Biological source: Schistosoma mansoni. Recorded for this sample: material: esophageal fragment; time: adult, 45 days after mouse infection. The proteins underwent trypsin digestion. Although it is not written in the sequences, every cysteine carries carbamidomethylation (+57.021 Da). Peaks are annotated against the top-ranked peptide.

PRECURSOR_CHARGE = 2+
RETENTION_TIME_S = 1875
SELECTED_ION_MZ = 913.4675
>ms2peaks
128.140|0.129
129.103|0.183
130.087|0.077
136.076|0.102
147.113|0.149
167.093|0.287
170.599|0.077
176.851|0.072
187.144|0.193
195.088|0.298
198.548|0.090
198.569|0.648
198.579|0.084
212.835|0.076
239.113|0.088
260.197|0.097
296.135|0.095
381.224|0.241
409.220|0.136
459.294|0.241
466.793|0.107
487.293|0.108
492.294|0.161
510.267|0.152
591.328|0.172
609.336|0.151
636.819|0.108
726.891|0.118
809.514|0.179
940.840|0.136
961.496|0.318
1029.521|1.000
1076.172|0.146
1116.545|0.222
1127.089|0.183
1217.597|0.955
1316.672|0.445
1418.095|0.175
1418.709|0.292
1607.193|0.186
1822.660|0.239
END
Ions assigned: 129.103 is y1-H2O, 130.087 is y1-NH3, 147.113 is y1, 167.093 is internal-GH-CO, 187.144 is a2, 195.088 is internal-GH, 239.113 is internal-HT, 260.197 is y2, 296.135 is internal-GHT, 381.224 is a4, 409.220 is b4, 459.294 is y4, 510.267 is b5, 591.328 is b6-H2O, 609.336 is b6, 1029.521 is y9, 1116.545 is y10, 1217.597 is y11, 1316.672 is y12
Candidate peptides:
1. TIGHTVTSPENTEAQLK - 99%
Modified residues: none
Elemental formula: C77H128N22O29
Calculated mass: 1824.9218 Da
Precursor mass error: -0.7 ppm
Explained intensity: 58%
Cleavages seen: 8 of 16
Taxon: Schistosoma mansoni
Stretches of unproven order: T1-H4, P9-E13, A14-Q15